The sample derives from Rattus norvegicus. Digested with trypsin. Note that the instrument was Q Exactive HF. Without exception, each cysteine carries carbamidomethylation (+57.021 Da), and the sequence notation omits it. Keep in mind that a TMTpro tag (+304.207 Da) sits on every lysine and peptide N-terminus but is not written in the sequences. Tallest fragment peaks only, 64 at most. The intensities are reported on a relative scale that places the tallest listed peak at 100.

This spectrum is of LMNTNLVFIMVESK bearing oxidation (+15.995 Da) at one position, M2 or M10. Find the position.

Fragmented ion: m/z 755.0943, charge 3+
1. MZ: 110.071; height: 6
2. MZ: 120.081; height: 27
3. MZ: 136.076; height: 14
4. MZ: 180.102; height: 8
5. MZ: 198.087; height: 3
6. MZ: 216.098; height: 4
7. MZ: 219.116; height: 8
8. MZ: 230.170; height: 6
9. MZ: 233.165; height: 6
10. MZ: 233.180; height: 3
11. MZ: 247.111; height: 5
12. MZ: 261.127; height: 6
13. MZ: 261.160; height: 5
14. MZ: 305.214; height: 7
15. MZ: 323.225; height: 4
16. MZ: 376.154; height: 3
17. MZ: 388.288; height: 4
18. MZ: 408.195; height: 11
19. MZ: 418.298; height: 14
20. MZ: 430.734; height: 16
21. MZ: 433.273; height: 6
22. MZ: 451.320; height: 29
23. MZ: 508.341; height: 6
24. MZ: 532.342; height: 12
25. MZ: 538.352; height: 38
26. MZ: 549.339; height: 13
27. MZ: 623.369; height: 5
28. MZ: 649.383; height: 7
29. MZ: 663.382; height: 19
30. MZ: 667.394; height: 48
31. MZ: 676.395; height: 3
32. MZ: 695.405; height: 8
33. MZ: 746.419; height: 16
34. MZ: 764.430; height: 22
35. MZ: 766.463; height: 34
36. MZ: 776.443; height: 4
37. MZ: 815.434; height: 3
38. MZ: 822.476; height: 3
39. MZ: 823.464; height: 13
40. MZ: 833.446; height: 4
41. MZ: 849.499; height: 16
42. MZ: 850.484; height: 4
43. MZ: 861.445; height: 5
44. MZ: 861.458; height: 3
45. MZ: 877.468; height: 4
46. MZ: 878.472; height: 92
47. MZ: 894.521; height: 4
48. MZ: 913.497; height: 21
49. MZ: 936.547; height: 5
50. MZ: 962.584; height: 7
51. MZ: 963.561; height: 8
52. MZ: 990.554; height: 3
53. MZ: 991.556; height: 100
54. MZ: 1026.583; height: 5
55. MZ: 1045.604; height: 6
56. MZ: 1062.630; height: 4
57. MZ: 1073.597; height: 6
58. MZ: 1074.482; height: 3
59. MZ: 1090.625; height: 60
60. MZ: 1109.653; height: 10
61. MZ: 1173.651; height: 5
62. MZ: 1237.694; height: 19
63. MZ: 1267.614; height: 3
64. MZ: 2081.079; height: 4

The ions b5 at 878.472, b6 at 991.556 and b7 at 1090.625 fit M10 and not M2. Modified at M10: LMNTNLVFIM(+15.99)VESK.

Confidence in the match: 0.99
Peak assignments: y1 +K (451.320), y2 +S (538.352), y3 +E (667.394), y4 +V (766.463), y5 +M(+15.99) (913.497), y6 +I (1026.583), y7 +F (1173.651), b1 +L (418.298), b2 +M (549.339), b3 +N (663.382), b4 +T (764.430), b5 +N (878.472), b6 +L (991.556), b7 +V (1090.625), b8 +F (1237.694), y3-H2O (649.383), y5-CH4SO (849.499), y6-CH4SO (962.584), y7-CH4SO (1109.653), b4-H2O (746.419), b5-NH3 (861.445), b7-NH3 (1073.597), a6 (963.561), a7 (1062.630), internal NT-H2O (198.087), internal NT (216.098), internal M(+15.99)V-CO (219.116), internal FI-CO (233.165), internal M(+15.99)V (247.111), internal IM(+15.99) (261.127), internal FI (261.160), internal M(+15.99)VE (376.154), internal FIM(+15.99) (408.195), immonium F (120.081), intact tag (305.214)